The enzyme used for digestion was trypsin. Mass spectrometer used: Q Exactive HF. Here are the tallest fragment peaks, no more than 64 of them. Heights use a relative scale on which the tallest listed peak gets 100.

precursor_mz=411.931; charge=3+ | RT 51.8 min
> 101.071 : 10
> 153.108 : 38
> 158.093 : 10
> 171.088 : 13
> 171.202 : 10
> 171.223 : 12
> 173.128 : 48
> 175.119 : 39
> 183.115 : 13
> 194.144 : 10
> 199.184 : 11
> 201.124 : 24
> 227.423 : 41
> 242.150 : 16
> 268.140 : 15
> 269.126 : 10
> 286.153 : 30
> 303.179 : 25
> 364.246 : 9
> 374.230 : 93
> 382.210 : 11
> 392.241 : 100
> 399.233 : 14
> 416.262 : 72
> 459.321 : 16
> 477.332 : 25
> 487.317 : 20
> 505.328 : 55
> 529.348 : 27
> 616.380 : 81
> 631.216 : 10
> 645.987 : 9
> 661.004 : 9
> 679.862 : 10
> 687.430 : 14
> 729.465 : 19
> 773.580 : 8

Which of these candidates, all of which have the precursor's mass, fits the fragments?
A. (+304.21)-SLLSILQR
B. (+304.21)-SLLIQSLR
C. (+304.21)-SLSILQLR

Choose A, (+304.21)-SLLSILQR. How many b and y ions does each candidate match? 8 for A, 5 for B and 6 for C.

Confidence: confident
Fragment matches: 175.12 [y1] | 303.18 [y2] | 416.26 [y3] | 529.35 [y4] | 616.38 [y5] | 729.47 [y6] | 392.24 [b1] | 505.33 [b2] | 158.09 [y1-NH3] | 286.15 [y2-NH3] | 399.23 [y3-NH3] | 487.32 [b2-H2O] | 687.43 [b4-H2O] | 364.25 [a1] | 477.33 [a2] | 173.13 [int(LS-CO)] | 183.12 [int(LS-H2O)] | 201.12 [int(LS)] | 242.15 [int(LQ)] | 101.07 [immonium Q]